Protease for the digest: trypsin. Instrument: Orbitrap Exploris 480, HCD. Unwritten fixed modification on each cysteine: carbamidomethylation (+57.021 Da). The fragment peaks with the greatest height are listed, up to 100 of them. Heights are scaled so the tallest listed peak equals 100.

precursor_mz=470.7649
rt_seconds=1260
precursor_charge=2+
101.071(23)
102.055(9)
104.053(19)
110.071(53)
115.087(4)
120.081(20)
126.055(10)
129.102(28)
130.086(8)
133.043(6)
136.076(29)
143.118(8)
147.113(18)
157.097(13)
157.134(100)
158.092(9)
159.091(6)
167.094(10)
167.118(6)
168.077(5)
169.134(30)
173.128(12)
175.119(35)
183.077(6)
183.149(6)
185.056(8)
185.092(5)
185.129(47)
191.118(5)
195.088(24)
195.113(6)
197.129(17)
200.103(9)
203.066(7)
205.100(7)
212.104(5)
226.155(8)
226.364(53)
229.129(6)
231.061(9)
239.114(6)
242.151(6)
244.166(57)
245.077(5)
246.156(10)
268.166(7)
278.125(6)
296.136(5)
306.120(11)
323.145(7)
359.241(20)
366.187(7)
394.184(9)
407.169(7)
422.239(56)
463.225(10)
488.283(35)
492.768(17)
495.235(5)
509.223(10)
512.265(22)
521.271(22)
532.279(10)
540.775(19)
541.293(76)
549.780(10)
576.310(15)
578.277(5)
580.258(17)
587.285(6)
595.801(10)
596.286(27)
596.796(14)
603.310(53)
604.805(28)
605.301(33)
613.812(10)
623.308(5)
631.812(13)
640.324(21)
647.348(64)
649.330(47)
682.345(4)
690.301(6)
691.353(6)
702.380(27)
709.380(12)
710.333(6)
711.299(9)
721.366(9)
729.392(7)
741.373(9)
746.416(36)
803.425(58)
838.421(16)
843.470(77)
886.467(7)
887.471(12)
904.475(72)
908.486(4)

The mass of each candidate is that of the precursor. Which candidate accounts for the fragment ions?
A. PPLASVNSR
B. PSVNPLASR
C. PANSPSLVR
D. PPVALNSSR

D, which is PPVALNSSR.

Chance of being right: 99%
Labelled peaks:
- 175.119: y1
- 463.225: y4
- 576.310: y5
- 647.348: y6
- 746.416: y7
- 843.470: y8
- 422.239: y8++
- 195.113: b2
- 158.092: y1-NH3
- 729.392: y7-NH3
- 167.118: a2